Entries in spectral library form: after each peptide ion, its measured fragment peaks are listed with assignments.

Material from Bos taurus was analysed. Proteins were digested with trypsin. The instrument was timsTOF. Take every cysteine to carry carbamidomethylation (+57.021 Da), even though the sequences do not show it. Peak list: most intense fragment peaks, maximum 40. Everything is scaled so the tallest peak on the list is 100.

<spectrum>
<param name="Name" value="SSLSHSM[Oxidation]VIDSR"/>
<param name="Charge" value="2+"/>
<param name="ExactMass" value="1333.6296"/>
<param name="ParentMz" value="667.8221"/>
<mzs>262.152 288.155 384.715 438.725 446.721 448.738 449.237 466.240 481.232 484.244 494.231 510.686 512.242 513.249 524.254 527.653 567.659 581.786 590.335 618.803 635.821 636.319 658.817 659.799 672.357 672.375 673.367 736.364 746.314 759.393 776.377 823.402 905.438 960.447 983.487 1006.477 1056.480 1073.484 1317.629 1334.631</mzs>
<intensities>4 1 2 2 9 2 2 3 2 4 3 2 2 3 5 2 2 1 3 2 11 12 5 2 2 2 3 2 3 12 2 6 3 2 2 3 3 7 9 100</intensities>
<annotation>"y2" "b3" "" "" "" "" "" "" "" "" "b5-H2O" "" "b5" "" "y9++" "" "" "" "" "" "prec-CH4SO++" "prec-CH4SO++ 13C" "prec-H2O++" "" "" "" "" "y6" "b7" "y7-CH4SO" "" "y7" "" "y8" "y9-CH4SO" "" "" "b10" "" "prec"</annotation>
</spectrum>
Confidence in the match: secure

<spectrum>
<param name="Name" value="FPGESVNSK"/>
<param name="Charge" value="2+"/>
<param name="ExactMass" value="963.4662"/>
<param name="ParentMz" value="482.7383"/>
<mzs>253.119 302.151 302.195 349.186 353.145 370.133 388.764 394.201 402.195 424.216 436.541 438.199 439.202 447.253 452.111 452.215 469.107 473.143 487.210 489.191 515.128 516.270 534.294 535.285 557.707 574.227 574.276 584.262 594.265 626.275 663.317 675.327 689.301 720.346 757.380 817.397 817.400 842.358 851.375 964.472</mzs>
<intensities>5 7 4 6 5 4 7 5 6 5 5 4 5 7 5 6 4 5 5 5 3 6 4 4 3 5 4 4 3 4 5 4 11 42 4 11 100 4 6 22</intensities>
<annotation>"" "b3" "" "" "" "" "" "" "" "" "" "" "" "y4" "" "" "" "" "" "" "" "y5-H2O" "" "" "" "" "" "internal PGESVN" "" "" "y6" "" "" "y7" "" "" "y8" "" "" "prec"</annotation>
</spectrum>
Confidence in the match: secure

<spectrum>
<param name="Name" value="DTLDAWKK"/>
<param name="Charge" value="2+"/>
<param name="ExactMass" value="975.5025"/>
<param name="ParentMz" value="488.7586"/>
<mzs>199.074 266.095 284.101 286.922 298.914 314.161 316.797 334.743 337.717 337.728 347.088 349.724 364.232 366.714 370.784 383.804 385.131 392.750 411.730 426.162 446.197 451.203 461.291 462.275 479.751 497.177 532.320 538.338 552.221 554.164 565.265 580.298 613.280 639.164 647.345 657.360 760.430 775.421 782.315 792.411</mzs>
<intensities>16 12 15 13 12 11 10 12 17 18 10 9 9 10 40 12 11 11 54 16 11 13 22 12 13 11 81 18 11 11 12 13 9 9 100 10 76 10 12 10</intensities>
<annotation>"b2-H2O" "" "" "" "" "" "" "" "" "" "" "" "" "" "" "" "" "" "" "" "" "" "y3" "" "prec-H2O++" "" "y4" "" "" "" "" "" "" "" "y5" "" "y6" "" "" ""</annotation>
</spectrum>
Confidence in the match: secure

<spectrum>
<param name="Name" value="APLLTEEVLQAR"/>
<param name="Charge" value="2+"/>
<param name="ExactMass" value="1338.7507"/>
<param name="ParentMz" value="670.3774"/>
<mzs>244.109 282.180 375.215 404.722 407.266 413.172 420.721 425.268 440.219 460.730 487.295 488.292 528.718 529.607 529.709 534.305 539.833 552.601 552.645 553.565 571.637 583.788 586.365 594.658 617.323 625.859 634.857 657.359 661.280 661.867 662.254 697.365 700.346 715.400 844.446 945.492 1040.563 1058.572 1171.654 1339.750</mzs>
<intensities>6 16 8 7 5 6 6 6 8 6 7 14 5 6 10 5 5 5 12 6 5 6 19 15 6 6 25 7 6 11 6 6 5 29 47 100 6 58 29 45</intensities>
<annotation>"" "b3" "" "" "" "" "" "" "" "" "y4" "" "" "" "" "" "" "" "" "" "" "" "y5" "" "" "y11-H2O++" "y11++" "" "" "prec-NH3++" "" "" "" "y6" "y7" "y8" "y9-H2O" "y9" "y10" "prec"</annotation>
</spectrum>
Confidence in the match: secure